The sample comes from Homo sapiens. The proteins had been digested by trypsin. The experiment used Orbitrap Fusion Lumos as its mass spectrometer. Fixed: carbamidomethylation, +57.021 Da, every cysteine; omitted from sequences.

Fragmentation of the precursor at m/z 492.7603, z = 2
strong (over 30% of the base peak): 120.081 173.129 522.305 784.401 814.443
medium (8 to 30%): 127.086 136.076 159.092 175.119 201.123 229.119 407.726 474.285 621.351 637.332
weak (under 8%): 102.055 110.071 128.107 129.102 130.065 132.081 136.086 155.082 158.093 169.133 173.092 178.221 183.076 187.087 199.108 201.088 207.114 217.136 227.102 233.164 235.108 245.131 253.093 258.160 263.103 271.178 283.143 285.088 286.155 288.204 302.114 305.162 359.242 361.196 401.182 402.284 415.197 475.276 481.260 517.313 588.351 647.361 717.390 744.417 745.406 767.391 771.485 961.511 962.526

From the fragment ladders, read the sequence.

With a charge of 2+, the precursor at m/z 492.7603 amounts to 983.506 Da as a neutral molecule.

y series, read from the C-terminus, starting from water plus a proton (19.018):
y1 175.119: +156.101 = R
y2 288.204: +113.085 = L/I
y3 359.242: +71.038 = A
y4 522.305: +163.063 = Y
y5 637.332: +115.027 = D
y6 784.401: +147.069 = F
From the last y ion up to MH+: 200.11 = a gap that may be L/I + S, or T + V (this step gives no order)

Putting the steps together: [200.11 Da]FDYALR. This is not a full sequence. Leu and Ile weigh the same, so both are written L.

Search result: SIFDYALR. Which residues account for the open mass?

200.11 = SI (calculated 200.116)
Total: 983.508 Da calculated, 983.506 Da from the precursor.

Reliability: 99%
Explained peaks:
120.081,immonium F
136.076,immonium Y
158.093,y1-NH3
173.129,a2
175.119,y1
201.123,b2
207.114,int. YA-CO
235.108,int. YA
263.103,int. FD
271.178,y2-NH3
288.204,y2
359.242,y3
522.305,y4
637.332,y5
784.401,y6